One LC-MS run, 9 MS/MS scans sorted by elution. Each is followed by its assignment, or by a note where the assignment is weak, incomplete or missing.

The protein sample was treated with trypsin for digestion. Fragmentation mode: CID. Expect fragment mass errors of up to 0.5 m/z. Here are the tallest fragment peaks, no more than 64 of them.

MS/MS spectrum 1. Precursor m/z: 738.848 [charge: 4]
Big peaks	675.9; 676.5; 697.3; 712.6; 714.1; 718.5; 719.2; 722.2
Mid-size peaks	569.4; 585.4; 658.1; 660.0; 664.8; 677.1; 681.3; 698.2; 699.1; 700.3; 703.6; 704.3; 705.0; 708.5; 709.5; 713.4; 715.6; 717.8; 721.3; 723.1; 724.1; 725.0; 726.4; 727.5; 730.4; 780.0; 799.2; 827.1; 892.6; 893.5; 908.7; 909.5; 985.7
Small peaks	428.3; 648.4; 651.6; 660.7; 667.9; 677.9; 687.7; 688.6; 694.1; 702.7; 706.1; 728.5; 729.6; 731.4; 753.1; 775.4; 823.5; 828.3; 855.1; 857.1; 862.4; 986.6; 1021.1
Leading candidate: [Carbamidomethyl]-RDVNEAIQWMEEKEPQLTSEDYGK - 0.50; else RDVNE[Carbamidomethyl]AIQWMEEKEPQLTSEDYGK - 0.05; else RD[Carbamidomethyl]VNEAIQWMEEKEPQLTSEDYGK - 0.05
The peaks do not settle the modification site.
Neutral mass: 2951.363 Da
Annotated peaks, assuming the first: 428.3: b3, 585.4: b9++, 681.3: y6-NH3 or b16+++, 715.6: b11++, 780.0: b12++, 799.2: y7, 827.1: y14++, 892.6: y15++, 908.7: b14++, 985.7: y16++, 1021.1: b16++

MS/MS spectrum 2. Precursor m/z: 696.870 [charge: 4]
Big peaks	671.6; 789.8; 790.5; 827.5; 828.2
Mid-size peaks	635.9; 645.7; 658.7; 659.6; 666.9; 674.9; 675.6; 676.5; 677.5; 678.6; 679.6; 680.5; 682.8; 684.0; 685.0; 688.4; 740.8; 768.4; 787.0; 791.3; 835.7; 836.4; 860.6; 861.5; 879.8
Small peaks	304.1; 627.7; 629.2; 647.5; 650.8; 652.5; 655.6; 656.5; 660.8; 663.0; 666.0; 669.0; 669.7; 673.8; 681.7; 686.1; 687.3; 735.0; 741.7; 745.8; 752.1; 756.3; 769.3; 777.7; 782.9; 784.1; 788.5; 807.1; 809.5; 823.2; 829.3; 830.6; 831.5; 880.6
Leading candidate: FGVLFQDDRC[Carbamidomethyl]ANLFEALVGTLKAAK as its M+1 isotope - 0.35
Neutral mass: 2783.451 Da (M+1 peak)
Annotated peaks: 304.1: b3, 688.4: y7, 740.8: y20+++, 789.8: y21+++, 827.5: y22+++, 860.6: y23+++, 879.8: y24+++ or b24+++

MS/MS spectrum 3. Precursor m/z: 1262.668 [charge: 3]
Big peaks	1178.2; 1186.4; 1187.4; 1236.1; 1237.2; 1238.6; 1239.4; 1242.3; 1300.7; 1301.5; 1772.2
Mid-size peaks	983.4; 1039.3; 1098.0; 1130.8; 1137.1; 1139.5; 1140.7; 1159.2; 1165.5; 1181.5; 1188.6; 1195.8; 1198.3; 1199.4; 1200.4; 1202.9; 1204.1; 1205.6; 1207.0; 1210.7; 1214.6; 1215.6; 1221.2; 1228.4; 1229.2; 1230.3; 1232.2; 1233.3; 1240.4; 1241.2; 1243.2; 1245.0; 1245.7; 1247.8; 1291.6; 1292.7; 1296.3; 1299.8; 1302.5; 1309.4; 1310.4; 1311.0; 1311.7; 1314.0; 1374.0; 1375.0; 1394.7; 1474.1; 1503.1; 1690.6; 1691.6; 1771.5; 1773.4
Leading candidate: KPSPEELDKGIDPDSPLFQAILDNPVVQLGLTNPK as its M+1 isotope - 0.25; else KPSPEELDKGIDPDSPLFQAILDN[Deamidated]PVVQLGLTNPK - 0.05
The 1 Da shift has two readings: isotope or deamidation.
Neutral mass: 3784.982 Da (M+1 peak)
Annotated peaks, assuming the first: 1130.8: b21-H2O++, 1139.5: b21++, 1238.6: y23++, 1291.6: b12-H2O, 1292.7: b12-H2O 13C, 1296.3: y24++, 1311.0: b24++, 1394.7: y13, 1503.1: y28++, 1771.5: b33++ or y33-H2O++

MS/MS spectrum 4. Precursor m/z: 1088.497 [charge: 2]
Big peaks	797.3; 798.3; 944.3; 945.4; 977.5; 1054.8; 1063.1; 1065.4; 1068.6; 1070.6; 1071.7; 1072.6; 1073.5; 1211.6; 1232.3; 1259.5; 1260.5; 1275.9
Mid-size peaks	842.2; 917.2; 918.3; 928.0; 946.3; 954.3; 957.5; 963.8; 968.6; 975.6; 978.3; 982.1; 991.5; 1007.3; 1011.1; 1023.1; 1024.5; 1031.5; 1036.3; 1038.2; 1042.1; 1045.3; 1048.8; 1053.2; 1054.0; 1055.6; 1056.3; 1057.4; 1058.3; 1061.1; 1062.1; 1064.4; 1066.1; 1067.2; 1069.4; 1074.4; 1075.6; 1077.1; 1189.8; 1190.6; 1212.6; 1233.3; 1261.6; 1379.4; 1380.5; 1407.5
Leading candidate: YFDDQTFWEFPH[Carbamidomethyl]LAVGF - 0.35
Neutral mass: 2174.979 Da
Annotated peaks: 797.3: y7, 798.3: y7 13C, 917.2: b7, 944.3: y8, 945.4: y8 13C, 1073.5: y9, 1074.4: y9 13C, 1232.3: b9, 1233.3: b9 13C, 1259.5: y10, 1260.5: y10 13C, 1379.4: b10, 1380.5: b10 13C

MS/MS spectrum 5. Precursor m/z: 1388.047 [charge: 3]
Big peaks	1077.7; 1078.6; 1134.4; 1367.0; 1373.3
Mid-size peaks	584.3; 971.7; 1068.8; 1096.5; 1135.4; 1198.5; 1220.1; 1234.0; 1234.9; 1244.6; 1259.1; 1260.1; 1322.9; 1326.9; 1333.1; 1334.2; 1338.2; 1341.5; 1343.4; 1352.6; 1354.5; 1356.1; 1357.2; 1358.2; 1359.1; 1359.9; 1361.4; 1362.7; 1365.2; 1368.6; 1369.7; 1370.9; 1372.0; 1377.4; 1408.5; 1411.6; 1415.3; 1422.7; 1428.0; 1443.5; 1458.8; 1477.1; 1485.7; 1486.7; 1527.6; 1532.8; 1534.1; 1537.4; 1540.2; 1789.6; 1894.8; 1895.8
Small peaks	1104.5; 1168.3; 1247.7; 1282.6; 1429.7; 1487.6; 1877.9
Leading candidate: DVLVTQLLDVLNNEEAQLPDPAIEDQGQEYVQ[Deamidated]PILNK - 0.35; else DVLVTQLLDVLNNEEAQLPDPAIEDQGQEYVQPILNK as its M+1 isotope - 0.25; else DVLVTQLLDVLNNEEAQLPDPAIEDQGQEYVQPILN[Deamidated]K - 0.10; else DVLVTQLLDVLNNEEAQLPDPAIEDQGQ[Deamidated]EYVQPILNK - 0.05
Neutral mass: 4161.119 Da
Annotated peaks, assuming the first: 584.3: y5, 1077.7: y19++, 1096.5: b10, 1104.5: y9, 1134.4: y20++, 1198.5: y21++, 1234.0: y22++, 1373.3: b25++, 1477.1: y26++, 1532.8: y13, 1534.1: y27++, 1877.9: b17-NH3, 1894.8: b17 or b34++

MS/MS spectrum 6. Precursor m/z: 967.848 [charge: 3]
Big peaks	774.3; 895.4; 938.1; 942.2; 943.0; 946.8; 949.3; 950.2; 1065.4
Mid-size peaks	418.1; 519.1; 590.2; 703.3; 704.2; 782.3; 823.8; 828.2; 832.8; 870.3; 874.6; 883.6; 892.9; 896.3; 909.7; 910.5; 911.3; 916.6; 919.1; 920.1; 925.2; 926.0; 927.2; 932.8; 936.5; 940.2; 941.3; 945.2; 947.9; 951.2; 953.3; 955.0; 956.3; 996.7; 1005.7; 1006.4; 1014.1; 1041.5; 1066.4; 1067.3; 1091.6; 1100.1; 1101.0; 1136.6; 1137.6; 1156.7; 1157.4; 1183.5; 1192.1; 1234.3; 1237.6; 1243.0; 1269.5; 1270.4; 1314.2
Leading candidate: [Carbamidomethyl]-IAAQDLLLAVATDFQNESAVALATAATR - 0.35
Neutral mass: 2900.522 Da
Annotated peaks: 418.1: y4, 519.1: y5, 590.2: y6, 703.3: y7, 774.3: y8, 782.3: b7, 832.8: y16++, 883.6: y17++, 895.4: b8, 896.3: b8 13C, 919.1: y18++, 1100.1: b21++, 1136.6: b11, 1137.6: b11 13C, 1156.7: b22++, 1192.1: b23++, 1237.6: b12, 1243.0: b24++

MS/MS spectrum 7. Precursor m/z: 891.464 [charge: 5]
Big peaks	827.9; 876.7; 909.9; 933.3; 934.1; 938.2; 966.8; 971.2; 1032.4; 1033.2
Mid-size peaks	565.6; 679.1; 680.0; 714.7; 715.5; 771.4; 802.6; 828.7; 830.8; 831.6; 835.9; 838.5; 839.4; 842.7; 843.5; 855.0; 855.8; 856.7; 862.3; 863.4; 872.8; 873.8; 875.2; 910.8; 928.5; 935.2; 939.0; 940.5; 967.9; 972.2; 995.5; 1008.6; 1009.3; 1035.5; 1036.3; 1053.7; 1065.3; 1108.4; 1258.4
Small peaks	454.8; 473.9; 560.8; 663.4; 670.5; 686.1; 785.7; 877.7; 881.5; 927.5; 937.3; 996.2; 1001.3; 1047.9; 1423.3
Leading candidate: ELAC[Carbamidomethyl]DDPEAEQVALLAVDYLNNHLLQGFKQVLNQIDKVK as its M+2 isotope - 0.55; else ELAC[Carbamidomethyl]DDPEAEQVALLAVDYLN[Deamidated]NHLLQGFKQVLNQIDKVK as its M+1 isotope - 0.10; else ELAC[Carbamidomethyl]DDPEAEQVALLAVDYLNN[Deamidated]HLLQGFKQVLNQIDKVK as its M+1 isotope - 0.10; else ELAC[Carbamidomethyl]DDPEAEQVALLAVDYLNNHLLQGFKQVLN[Deamidated]QIDKVK as its M+1 isotope - 0.10
The 1 Da shift has two readings: isotope or deamidation.
Neutral mass: 4452.284 Da (M+2 peak)
Annotated peaks, assuming the first: 771.4: b14++, 827.9: b15++, 876.7: y22+++, 909.9: y23+++, 933.3: y24+++, 940.5: y8-NH3, 971.2: y25+++, 1001.3: b9, 1032.4: y27+++, 1258.4: b11

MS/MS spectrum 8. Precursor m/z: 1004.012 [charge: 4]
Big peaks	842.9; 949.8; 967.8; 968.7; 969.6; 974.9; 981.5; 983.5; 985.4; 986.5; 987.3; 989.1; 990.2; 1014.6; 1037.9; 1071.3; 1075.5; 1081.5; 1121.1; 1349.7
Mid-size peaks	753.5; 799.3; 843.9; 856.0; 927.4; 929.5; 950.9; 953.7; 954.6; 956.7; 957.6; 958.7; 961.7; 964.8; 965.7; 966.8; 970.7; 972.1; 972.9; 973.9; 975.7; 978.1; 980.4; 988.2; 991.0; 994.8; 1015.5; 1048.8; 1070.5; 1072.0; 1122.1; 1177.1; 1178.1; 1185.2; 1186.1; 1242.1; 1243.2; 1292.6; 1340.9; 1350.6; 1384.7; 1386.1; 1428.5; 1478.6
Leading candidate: LTEVQSIITATSANTELVLETLSQMDDLEEFLSKDK as its M+1 isotope - 0.85
PTMs: none; Elemental formula: C173H287N41O65S; Theoretical neutral mass: 4011.0133 Da; Explained intensity: 23%; Neutral mass: 4012.019 Da (M+1 peak); Residues whose order the peaks leave open: L1-I7, I8-T9, A13-N14, L17-V18, L19-S23, Q24-K36
Annotated peaks: 753.5: b7-H2O, 799.3: y13++, 957.6: a9, 985.4: b9, 986.5: y26+++, 1048.8: b20-H2O++, 1071.3: y18++, 1081.5: y29+++, 1177.1: y20++, 1242.1: y21++, 1292.6: y22++, 1384.7: y24++, 1428.5: y25++, 1478.6: y26++

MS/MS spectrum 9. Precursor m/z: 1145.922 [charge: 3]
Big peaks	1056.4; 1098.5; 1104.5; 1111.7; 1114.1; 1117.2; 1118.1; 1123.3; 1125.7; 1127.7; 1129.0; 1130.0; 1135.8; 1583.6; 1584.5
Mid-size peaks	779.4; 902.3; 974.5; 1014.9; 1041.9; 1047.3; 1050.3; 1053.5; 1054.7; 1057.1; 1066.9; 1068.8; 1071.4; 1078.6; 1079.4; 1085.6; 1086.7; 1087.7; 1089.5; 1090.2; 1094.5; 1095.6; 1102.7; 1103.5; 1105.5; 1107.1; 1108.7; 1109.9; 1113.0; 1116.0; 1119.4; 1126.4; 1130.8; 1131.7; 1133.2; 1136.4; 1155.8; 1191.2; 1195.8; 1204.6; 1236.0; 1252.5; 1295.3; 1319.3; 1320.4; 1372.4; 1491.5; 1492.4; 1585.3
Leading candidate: GILGKDVSGFSDPYC[Carbamidomethyl]LLGIEQKVGVAEGSPVSR as its M+1 isotope - 0.40; else GILGKDVSGFSDPYC[Carbamidomethyl]LLGIEQ[Deamidated]KVGVAEGSPVSR - 0.05
The 1 Da shift has two readings: isotope or deamidation.
Neutral mass: 3434.744 Da (M+1 peak)
Annotated peaks, assuming the first: 974.5: b10, 1125.7: b21++